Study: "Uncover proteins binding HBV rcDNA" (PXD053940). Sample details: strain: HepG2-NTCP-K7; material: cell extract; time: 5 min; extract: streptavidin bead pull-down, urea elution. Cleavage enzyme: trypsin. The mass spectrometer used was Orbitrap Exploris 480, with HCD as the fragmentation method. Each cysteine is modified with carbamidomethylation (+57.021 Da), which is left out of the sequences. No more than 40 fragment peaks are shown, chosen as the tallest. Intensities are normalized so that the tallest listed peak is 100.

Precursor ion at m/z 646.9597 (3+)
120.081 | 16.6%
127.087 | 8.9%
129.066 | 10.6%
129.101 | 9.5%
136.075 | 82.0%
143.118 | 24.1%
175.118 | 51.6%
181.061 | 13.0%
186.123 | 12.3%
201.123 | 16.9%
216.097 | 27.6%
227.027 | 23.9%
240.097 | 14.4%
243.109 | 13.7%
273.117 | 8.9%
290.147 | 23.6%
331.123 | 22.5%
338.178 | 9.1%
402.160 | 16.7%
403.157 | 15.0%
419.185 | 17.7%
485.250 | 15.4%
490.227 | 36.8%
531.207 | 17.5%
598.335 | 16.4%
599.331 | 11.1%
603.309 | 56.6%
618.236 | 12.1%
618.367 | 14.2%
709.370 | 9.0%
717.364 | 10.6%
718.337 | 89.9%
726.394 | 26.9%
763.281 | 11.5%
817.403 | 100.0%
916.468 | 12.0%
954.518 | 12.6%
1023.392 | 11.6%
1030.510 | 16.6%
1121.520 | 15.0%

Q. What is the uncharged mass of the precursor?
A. (m/z − 1.00728) × 3 = 1937.857 Da.

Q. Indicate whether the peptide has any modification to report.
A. No reportable modification.

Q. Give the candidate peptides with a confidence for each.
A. SQDAESYQNVVDLAEDR [99%]

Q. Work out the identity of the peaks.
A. 136.075 imm Y, 175.118 y1, 216.097 b2, 243.109 int(QN), 273.117 y2-NH3, 290.147 y2, 331.123 b3, 402.160 b4, 419.185 y3, 490.227 y4, 531.207 b5, 603.309 y5, 618.236 b6, 718.337 y6, 763.281 b7-H2O, 817.403 y7, 916.468 y8, 1023.392 b9, 1030.510 y9

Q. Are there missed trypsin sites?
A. Zero.

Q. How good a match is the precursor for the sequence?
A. The deviation from the calculated m/z of 646.9607 is -1.5 ppm.